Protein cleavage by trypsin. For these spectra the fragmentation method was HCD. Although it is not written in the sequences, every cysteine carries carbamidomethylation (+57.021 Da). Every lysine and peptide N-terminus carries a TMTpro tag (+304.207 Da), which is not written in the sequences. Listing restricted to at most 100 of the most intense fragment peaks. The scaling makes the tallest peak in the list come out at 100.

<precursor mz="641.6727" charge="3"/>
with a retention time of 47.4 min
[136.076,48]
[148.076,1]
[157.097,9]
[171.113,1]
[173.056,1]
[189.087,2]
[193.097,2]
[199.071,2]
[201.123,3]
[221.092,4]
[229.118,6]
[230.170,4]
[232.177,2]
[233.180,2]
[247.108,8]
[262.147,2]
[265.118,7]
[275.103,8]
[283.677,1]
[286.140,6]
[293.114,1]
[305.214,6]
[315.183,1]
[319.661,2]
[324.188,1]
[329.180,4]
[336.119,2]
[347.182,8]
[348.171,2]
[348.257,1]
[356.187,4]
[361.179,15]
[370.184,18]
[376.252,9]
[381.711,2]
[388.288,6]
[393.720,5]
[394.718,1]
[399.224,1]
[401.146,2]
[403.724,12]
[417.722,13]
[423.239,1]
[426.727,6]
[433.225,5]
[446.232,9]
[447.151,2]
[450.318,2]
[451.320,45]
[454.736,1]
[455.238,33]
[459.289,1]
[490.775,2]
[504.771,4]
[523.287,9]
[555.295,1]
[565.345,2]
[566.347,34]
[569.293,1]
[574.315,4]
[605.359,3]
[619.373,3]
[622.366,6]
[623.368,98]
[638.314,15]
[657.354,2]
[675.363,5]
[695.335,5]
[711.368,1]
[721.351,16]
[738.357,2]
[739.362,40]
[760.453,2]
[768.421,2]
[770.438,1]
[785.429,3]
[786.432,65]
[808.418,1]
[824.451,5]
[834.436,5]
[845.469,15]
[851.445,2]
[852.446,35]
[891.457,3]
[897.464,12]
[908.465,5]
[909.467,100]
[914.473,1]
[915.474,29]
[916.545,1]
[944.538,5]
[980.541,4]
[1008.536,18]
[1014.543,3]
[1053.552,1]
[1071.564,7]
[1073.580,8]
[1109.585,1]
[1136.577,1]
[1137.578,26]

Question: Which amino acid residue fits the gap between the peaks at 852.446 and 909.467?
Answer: Taking the difference yields 57.021, in agreement with glycine (G), residue mass 57.021.

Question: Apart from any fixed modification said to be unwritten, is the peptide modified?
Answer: Yes. Modification entry: oxidation on M2.

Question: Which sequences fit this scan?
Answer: AM[Oxidation]DTLGVEYGDK - very strong

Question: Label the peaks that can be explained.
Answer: 136.08 Y immonium, 157.10 internal GV, 171.11 internal LG, 173.06 internal GD, 193.10 internal YG-CO, 201.12 internal VE-CO, 221.09 internal YG, 229.12 internal VE, 265.12 internal EY-CO, 275.10 internal EY-H2O, 283.68 y2 2+, 286.14 internal GVE, 293.11 internal EY, 305.21 cleaved tag, 336.12 internal YGD, 348.26 a1, 376.25 b1, 393.72 y4 2+, 399.22 internal LGVE, 451.32 y1, 459.29 b2-CH4SO, 523.29 b2, 566.35 y2, 574.32 b3-CH4SO, 605.36 y3-H2O, 623.37 y3, 638.31 b3, 675.36 b4-CH4SO, 711.37 a4, 721.35 b4-H2O, 739.36 b4, 768.42 y4-H2O, 786.43 y4, 824.45 a5, 834.44 b5-H2O, 845.47 b6-CH4SO, 852.45 b5, 891.46 b6-H2O, 897.46 y5-H2O, 909.47 b6, 915.47 y5, 944.54 b7-CH4SO, 980.54 a7, 1008.54 b7, 1014.54 y6, 1053.55 y7-H2O, 1071.56 y7, 1073.58 b8-CH4SO, 1109.59 a8, 1137.58 b8